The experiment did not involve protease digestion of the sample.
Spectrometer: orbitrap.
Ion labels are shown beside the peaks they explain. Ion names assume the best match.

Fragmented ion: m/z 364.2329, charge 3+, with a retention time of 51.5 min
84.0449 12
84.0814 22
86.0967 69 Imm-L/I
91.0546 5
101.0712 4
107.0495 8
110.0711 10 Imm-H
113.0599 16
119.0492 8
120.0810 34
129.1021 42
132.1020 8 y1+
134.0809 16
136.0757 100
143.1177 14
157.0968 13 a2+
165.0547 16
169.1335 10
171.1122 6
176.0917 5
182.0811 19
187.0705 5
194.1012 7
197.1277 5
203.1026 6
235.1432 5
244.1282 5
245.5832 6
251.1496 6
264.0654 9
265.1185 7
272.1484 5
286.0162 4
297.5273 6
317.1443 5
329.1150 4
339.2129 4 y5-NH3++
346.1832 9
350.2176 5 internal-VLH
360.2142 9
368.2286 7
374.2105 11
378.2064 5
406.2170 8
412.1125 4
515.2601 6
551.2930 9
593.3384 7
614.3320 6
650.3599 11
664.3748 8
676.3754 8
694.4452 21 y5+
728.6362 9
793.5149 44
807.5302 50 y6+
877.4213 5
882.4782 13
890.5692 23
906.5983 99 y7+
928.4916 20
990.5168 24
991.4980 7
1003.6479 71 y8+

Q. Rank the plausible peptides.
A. SPVLHRLRL (95%)

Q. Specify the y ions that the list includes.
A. y1, y5, y6, y7 and y8.